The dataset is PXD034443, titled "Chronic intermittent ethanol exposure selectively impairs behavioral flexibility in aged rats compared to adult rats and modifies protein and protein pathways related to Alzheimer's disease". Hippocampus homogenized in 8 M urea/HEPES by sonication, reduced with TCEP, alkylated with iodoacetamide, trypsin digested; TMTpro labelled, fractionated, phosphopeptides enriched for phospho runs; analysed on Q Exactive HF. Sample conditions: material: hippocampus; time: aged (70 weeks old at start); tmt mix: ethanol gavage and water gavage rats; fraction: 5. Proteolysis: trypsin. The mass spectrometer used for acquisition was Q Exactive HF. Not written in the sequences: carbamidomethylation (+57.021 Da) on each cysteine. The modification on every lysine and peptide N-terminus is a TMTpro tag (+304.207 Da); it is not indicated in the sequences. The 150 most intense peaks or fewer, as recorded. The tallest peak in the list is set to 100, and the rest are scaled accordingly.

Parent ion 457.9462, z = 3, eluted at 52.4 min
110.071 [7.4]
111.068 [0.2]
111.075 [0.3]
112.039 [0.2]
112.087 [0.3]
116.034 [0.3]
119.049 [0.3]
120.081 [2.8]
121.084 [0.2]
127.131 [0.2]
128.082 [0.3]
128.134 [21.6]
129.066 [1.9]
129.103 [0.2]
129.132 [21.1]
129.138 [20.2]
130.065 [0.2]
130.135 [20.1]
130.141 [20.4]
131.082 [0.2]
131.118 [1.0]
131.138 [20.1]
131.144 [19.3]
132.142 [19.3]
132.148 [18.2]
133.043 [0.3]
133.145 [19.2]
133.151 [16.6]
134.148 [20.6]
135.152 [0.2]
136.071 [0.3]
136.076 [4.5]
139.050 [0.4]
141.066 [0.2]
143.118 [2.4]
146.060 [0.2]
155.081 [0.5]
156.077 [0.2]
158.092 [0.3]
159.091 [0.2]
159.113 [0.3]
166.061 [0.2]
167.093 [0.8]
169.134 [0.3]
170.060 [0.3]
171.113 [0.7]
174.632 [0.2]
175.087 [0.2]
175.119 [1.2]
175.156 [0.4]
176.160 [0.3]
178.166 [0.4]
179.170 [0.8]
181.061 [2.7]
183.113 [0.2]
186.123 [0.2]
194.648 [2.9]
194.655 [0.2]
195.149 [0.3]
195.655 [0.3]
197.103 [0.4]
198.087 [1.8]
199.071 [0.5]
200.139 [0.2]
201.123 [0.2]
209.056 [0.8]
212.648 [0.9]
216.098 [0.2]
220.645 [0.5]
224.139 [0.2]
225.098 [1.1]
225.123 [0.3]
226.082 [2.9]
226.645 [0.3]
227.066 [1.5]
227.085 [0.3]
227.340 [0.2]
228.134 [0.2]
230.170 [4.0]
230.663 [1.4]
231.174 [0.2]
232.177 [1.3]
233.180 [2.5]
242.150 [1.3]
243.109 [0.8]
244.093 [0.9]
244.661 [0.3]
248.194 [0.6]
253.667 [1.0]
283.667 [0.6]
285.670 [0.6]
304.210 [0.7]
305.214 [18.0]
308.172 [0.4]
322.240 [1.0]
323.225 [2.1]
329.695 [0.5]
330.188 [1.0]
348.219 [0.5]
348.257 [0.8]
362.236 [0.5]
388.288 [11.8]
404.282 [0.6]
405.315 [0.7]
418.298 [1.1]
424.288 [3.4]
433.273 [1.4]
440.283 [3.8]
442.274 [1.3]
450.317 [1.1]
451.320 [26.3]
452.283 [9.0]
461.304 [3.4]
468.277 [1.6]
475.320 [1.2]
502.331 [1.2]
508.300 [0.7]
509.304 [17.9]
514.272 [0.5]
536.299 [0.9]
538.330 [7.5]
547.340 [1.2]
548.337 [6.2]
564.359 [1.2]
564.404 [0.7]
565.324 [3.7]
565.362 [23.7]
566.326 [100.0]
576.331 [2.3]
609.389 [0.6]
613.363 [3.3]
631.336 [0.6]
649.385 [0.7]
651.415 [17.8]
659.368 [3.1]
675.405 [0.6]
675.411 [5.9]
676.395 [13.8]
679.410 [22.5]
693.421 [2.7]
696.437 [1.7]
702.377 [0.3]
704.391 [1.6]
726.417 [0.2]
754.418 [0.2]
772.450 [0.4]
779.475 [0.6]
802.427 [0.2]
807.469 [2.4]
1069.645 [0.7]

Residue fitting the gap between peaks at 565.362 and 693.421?
The gap comes to 128.059. The residue that fits is glutamine (Q), residue mass 128.059.

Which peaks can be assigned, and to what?
451.320: y1 +K | 565.362: y2 +N | 693.421: y3 +Q | 452.283: b1 +F | 509.304: b2 +G | 566.326: b3 +G | 679.410: b4 +L | 807.469: b5 +Q | 548.337: y2-NH3 | 675.411: y3-H2O | 676.395: y3-NH3 | 424.288: a1 | 538.330: a3 | 651.415: a4 | 779.475: a5 | 143.118: internal-GL-CO | 171.113: internal-GL | 228.134: internal-GGL | 242.150: internal-LQ | 243.109: internal-QN | 120.081: imm. F | 305.214: cleaved tag | 127.131: reporter ion | 128.134: reporter ion | 129.132: reporter ion | 129.138: reporter ion | 130.135: reporter ion | 130.141: reporter ion | 131.138: reporter ion | 131.144: reporter ion | 132.142: reporter ion | 132.148: reporter ion | 133.145: reporter ion | 133.151: reporter ion | 134.148: reporter ion | 135.152: reporter ion | 121.084: imm. F 13C

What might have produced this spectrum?
  FGGLQNK | high

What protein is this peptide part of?
Structural maintenance of chromosomes flexible hinge domain containing 1 (Smchd1, A0A8I6GAU4), residues 1959 to 1965; it is shared, with other genes numbering 1.